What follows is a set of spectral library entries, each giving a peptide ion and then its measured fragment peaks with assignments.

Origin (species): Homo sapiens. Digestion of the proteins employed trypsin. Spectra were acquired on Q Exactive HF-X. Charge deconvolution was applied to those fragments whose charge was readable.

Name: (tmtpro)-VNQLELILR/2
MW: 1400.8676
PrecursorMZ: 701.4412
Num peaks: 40
110.072 7
120.081 3
136.076 2
156.113 2
158.092 3 y1-NH3+
175.119 24 y1+
230.170 7
243.109 5
243.134 2
271.177 5 y2-NH3+
288.203 4 y2+
300.444 3
305.214 6 intact tag
323.225 4
356.193 3 int(NQL)
376.288 5 a1+
380.238 4
401.288 3 y3+
404.283 7 b1+
451.320 3
485.235 4 int(NQLE)
514.372 13 y4+
518.327 3 b2+
643.415 3 y5+
646.385 15 b3+
756.498 3 y6+
759.468 4 b4+
888.512 15 b5+
981.573 3 y8-NH3+
998.601 8 y8+
1001.598 7 b6+
1097.671 3
1169.700 3
1172.712 4
1223.713 9
1228.731 14
1240.738 64
1245.754 100
1272.744 8
1401.875 25 parent+
Match confidence: 99%

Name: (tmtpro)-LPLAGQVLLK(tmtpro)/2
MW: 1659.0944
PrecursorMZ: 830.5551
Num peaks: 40
110.072 23
120.081 17
124.076 11
136.076 6
175.119 15
183.149 8 int(PL-CO)
211.144 7 int(PL)
230.170 24
233.180 9
246.156 10
296.201 6
300.445 10
304.230 6
305.214 50 intact tag
323.225 22
388.288 9
390.304 39 a1+
418.299 100 b1+
451.320 57 y1+
467.261 8 int(PLAGQ)
467.309 7
508.340 9
560.375 6
564.405 29 y2+
566.330 14 int(PLAGQV)
628.437 11 b3+
659.443 7
677.489 24 y3+
679.413 8
699.472 9 b4+
776.558 8 y4+
884.554 14 b6+
961.638 13 y6+
983.622 11 b7+
1032.676 9 y7+
1096.703 8 b8+
1242.812 34 y9+
1498.966 14
1503.980 17
1660.104 29 parent+
Match confidence: 99%